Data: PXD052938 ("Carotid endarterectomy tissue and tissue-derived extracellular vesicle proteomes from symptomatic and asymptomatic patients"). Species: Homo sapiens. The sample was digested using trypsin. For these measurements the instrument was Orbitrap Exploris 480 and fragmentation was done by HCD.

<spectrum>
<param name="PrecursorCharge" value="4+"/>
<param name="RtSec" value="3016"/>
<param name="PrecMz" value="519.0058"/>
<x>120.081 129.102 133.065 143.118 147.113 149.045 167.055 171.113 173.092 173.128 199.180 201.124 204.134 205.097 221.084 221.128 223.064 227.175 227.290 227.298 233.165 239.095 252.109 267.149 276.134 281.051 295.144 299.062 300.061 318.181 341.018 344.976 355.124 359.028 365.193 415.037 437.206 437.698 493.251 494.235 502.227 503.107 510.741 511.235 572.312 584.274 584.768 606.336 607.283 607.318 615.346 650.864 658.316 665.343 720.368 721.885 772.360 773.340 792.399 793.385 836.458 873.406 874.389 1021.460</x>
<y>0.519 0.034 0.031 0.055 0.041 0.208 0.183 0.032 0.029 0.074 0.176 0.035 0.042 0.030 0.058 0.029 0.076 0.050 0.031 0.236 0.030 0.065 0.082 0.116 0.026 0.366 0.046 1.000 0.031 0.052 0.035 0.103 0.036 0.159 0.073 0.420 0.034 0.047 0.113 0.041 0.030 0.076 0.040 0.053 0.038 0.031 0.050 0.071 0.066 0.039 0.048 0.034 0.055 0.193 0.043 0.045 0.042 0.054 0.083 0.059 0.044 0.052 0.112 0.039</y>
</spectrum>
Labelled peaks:
147.113	y1 +K
658.316	y6
773.340	y7 +N(deam)
874.389	y8 +T
437.698	y8++
1021.460	y9 +F
511.235	y9++
584.768	y10++ +F
252.109	b2 +NH
365.193	b3 +L
493.251	b4 +Q
606.336	b5 +L
792.399	b7 +EG
129.102	y1-H2O
502.227	y9-H2O++
318.181	int. GLF
120.081	immonium F
Interpretation: NHLQLEGLFFTN(deam)GEHTSK (prob. 90%)
PTMs: deamidation on N12
Theoretical neutral mass: 2071.9963 Da
Precursor mass error: -1.1 ppm
Share of listed intensity explained: 24%
Cleavages seen: 11 of 17
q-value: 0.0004
Species: Homo sapiens
Precursor neutral mass: 2071.994 Da